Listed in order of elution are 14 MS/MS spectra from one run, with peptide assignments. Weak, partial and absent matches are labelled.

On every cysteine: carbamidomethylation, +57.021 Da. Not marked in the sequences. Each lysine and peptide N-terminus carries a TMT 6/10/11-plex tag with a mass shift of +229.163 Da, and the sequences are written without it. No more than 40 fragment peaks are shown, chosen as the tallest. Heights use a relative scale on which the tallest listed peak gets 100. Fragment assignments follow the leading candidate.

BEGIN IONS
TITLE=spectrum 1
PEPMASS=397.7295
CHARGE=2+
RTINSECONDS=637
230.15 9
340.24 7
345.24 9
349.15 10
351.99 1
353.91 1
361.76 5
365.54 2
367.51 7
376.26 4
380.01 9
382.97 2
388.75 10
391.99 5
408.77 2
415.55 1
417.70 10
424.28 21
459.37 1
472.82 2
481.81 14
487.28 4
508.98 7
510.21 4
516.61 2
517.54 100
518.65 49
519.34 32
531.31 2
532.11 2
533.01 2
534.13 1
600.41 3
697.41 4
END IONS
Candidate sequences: none found
Precursor neutral mass: 793.444 Da

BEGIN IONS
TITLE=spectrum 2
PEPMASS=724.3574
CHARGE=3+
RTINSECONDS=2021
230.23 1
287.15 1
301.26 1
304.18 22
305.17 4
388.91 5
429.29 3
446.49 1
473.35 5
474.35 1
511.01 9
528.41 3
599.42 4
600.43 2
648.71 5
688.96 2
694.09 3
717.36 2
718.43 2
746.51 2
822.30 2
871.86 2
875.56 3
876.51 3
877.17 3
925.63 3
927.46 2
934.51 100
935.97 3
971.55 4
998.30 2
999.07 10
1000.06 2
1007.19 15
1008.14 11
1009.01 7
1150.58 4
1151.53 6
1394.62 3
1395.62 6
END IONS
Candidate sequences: no reliable match
Precursor neutral mass: 2170.050 Da

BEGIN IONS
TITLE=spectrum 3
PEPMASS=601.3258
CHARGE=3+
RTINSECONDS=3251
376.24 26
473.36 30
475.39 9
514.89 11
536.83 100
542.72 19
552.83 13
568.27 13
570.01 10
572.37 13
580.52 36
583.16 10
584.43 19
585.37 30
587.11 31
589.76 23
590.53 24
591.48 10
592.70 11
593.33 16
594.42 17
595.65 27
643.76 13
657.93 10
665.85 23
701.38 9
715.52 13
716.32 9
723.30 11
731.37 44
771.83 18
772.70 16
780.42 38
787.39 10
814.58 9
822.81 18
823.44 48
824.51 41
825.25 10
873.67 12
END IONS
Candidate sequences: unidentified
Precursor neutral mass: 1800.956 Da

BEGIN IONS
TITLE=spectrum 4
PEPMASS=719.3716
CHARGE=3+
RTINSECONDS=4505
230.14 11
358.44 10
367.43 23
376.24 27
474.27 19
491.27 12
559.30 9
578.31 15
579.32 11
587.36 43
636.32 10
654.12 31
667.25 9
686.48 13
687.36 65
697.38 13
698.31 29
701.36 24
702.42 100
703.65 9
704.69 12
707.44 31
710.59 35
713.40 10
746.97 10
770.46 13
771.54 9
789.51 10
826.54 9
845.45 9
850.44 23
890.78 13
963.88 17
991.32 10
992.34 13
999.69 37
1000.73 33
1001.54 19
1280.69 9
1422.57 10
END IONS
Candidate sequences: unassigned
Precursor neutral mass: 2155.093 Da

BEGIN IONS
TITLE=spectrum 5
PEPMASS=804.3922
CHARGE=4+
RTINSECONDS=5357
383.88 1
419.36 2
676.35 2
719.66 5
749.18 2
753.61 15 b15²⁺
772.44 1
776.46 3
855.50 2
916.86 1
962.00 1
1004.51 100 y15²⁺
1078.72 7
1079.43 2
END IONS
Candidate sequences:
- M(ox)AEASAAGADSGAAVAAHRFFCHFCK (prob. 0.60)
Precursor neutral mass: 3213.540 Da

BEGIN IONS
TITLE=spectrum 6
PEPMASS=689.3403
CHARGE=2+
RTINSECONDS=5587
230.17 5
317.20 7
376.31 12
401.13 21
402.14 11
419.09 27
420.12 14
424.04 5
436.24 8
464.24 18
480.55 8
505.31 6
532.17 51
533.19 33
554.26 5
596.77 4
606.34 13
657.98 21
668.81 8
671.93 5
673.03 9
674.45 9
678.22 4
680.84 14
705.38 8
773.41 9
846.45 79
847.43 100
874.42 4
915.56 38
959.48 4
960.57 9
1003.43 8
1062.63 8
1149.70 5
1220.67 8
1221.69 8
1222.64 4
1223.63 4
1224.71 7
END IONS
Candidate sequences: no confident match
Precursor neutral mass: 1376.666 Da

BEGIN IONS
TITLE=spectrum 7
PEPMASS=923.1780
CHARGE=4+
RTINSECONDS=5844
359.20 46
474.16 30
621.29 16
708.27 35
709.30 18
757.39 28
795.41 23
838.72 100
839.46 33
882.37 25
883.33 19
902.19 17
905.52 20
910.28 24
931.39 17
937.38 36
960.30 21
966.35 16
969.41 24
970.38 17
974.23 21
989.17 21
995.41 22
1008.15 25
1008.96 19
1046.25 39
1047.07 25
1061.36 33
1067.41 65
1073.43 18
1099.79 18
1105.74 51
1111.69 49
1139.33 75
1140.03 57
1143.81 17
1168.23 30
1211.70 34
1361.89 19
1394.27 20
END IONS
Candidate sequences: no reliable match
Precursor neutral mass: 3688.683 Da

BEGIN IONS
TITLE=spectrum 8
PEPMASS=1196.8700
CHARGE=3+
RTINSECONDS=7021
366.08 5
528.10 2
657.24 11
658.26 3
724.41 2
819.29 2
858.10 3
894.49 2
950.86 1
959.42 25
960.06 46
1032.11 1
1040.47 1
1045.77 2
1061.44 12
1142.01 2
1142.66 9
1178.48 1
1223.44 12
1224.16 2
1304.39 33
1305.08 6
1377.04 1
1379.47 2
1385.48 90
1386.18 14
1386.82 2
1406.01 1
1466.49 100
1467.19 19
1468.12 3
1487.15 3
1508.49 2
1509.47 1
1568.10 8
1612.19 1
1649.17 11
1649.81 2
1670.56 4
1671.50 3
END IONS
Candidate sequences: none found
Precursor neutral mass: 3587.588 Da

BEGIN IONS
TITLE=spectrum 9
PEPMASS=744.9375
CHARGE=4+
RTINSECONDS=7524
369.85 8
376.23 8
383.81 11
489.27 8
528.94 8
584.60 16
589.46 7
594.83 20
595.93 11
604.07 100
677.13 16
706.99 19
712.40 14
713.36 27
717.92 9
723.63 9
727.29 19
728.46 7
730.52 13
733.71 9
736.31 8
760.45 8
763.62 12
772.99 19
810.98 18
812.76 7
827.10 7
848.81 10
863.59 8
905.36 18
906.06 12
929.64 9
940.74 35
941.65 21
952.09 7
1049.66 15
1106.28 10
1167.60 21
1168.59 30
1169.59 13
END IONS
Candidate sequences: no peptide assigned
Precursor neutral mass: 2975.721 Da

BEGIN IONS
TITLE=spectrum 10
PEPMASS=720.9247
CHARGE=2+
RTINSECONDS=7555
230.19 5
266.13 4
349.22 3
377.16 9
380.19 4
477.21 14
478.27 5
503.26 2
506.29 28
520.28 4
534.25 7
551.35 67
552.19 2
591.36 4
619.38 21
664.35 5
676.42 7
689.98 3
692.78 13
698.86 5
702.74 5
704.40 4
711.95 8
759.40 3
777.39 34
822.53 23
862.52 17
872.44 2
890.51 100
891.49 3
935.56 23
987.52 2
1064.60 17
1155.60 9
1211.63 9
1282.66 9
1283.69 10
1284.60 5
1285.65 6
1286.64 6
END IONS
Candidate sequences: no reliable match
Precursor neutral mass: 1439.835 Da

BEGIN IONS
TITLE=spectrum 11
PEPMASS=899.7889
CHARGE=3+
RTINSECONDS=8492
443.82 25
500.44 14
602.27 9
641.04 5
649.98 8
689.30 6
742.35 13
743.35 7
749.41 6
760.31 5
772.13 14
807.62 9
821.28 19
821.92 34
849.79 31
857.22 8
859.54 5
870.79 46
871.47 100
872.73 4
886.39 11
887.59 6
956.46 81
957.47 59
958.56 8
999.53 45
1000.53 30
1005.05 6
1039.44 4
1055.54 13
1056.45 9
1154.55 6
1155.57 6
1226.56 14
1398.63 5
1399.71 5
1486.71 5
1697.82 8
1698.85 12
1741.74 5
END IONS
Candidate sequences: unidentified
Precursor neutral mass: 2696.345 Da

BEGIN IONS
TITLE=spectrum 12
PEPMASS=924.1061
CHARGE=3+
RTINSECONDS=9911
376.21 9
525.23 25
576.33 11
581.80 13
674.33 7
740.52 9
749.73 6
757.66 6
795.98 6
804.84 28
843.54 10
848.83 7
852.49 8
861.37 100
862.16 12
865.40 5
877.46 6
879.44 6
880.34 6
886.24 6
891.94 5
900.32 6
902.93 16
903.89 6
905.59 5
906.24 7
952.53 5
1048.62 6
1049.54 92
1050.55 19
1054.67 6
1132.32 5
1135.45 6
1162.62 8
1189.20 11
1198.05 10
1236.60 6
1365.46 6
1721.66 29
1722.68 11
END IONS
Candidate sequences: no reliable match
Precursor neutral mass: 2769.296 Da

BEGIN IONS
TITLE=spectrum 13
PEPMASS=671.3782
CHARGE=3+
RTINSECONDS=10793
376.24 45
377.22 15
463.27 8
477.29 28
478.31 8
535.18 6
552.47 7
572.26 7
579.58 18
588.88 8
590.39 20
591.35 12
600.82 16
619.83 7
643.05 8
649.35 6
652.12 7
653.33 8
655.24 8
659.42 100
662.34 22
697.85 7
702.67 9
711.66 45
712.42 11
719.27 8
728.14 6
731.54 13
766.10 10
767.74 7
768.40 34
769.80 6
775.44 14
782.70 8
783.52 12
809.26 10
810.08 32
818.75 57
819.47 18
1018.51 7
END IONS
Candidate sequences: no reliable match
Precursor neutral mass: 2011.113 Da

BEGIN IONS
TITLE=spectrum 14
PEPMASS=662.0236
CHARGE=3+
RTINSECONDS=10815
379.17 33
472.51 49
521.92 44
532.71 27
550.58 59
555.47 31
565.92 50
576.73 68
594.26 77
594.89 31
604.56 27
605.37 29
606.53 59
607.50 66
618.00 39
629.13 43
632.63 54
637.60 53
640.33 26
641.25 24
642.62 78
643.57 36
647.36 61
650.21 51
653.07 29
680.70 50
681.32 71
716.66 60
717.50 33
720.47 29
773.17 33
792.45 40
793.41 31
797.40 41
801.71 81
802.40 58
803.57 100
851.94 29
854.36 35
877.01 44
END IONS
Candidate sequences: no reliable match
Precursor neutral mass: 1983.049 Da

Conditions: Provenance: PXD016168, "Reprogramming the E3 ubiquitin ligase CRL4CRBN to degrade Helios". Derived from Homo sapiens. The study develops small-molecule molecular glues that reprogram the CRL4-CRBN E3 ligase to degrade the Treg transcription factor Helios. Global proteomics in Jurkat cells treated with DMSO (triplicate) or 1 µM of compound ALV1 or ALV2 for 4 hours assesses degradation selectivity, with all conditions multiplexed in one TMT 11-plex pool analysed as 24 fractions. Sample conditions: run type: fraction series; strain: Jurkat; material: cells; health: T-cell acute lymphoblastic leukemia cell line; time: 4 hours; tmt channels: vehicle (DMSO) x3, ALV1 1 µM, ALV2 1 µM; fraction: 4. enzyme=trypsin. These are CID spectra acquired on Orbitrap Fusion Lumos. Fragment m/z values are accurate only to about 0.5.